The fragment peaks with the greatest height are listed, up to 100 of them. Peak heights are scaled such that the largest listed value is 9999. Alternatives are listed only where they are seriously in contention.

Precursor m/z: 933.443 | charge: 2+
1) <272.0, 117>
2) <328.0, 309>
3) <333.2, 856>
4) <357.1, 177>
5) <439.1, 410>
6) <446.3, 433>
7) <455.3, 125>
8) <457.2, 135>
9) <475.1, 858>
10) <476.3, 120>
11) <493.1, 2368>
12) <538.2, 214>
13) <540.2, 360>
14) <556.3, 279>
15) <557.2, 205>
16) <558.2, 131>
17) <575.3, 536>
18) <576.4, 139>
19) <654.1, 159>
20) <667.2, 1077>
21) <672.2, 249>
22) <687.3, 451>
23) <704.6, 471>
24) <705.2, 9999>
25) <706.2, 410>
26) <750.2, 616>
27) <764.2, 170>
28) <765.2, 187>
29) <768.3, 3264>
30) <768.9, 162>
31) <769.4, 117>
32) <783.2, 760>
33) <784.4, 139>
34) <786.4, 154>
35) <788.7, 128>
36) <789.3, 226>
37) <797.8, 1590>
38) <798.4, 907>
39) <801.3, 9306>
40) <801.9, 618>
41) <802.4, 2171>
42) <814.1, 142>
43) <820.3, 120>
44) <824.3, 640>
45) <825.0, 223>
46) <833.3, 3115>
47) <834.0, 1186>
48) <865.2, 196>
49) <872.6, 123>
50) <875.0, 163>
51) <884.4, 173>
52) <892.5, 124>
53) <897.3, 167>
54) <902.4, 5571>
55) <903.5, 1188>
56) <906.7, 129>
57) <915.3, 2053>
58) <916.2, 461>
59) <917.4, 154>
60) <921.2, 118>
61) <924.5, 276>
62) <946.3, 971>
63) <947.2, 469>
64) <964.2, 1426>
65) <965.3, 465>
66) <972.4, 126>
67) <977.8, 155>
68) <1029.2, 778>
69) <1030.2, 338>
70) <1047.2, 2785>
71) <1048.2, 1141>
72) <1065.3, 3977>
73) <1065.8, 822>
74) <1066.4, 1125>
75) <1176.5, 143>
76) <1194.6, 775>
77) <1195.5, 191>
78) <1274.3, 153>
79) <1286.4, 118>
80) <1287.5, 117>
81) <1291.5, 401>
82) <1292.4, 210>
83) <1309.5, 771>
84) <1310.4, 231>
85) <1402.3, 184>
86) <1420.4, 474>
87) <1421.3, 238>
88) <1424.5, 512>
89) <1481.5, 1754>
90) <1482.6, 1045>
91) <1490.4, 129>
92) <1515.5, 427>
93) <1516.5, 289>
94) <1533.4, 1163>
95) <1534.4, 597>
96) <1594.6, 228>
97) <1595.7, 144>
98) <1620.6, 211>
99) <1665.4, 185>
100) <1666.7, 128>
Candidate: TVALGDDEYTPEEISAR
Certainty: 99%
Mods: none
Chemical formula: C79H124N20O32
Monoisotopic mass: 1864.8691 Da
Intensity explained: 52%
Protein match: Chaperone protein DnaK (dnaK, Q9HRY2)
Location: 80-96
Organism: Halobacterium salinarum
Precursor neutral mass: 1864.871 Da
Residues whose order the peaks leave open: T1-V2, E8-Y9, T10-E12, A16-R17
Fragment ions: {"y3": 333.2, "y4": 446.3, "y5": 575.3, "y8": 902.4, "y10": 1194.6, "y11": 1309.5, "y12": 1424.5, "y13": 1481.5, "y14": 1594.6, "y14++": 797.8, "y15++": 833.3, "b7": 672.2, "b9": 964.2, "b13": 1420.4, "b14": 1533.4, "b15": 1620.6, "y6-NH3": 687.3, "b9-H2O": 946.3, "b14-H2O": 1515.5, "y7 or b8": 801.3, "b10-H2O or y9-H2O": 1047.2, "y9 or b10": 1065.3, "parent-H2O++": 924.5, "y5 M+1": 576.4, "y8 M+1": 903.5, "b9-H2O M+1": 947.2, "b9 M+1": 965.3, "y10 M+1": 1195.5, "y11 M+1": 1310.4, "b13 M+1": 1421.3, "y13 M+1": 1482.6, "b14-H2O M+1": 1516.5, "b14 M+1": 1534.4, "y14 M+1": 1595.7}

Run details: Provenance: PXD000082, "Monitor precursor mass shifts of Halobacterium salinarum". Species in the dataset: Halobacterium salinarum and Homo sapiens. The study monitors systematic precursor mass shifts in high-resolution LC-MS/MS proteomics data, using tryptic digests of Halobacterium salinarum NRC-1 lysates, including a gas vesicle-depleted lysate, and human lung adenocarcinoma cell line lysates. This run is a gas vesicle-depleted lysate of H. salinarum NRC-1. For digestion, trypsin was used. MS2 spectra: CID, acquired on LTQ Orbitrap. Fragments were measured at unit resolution, so match them within 0.5 m/z.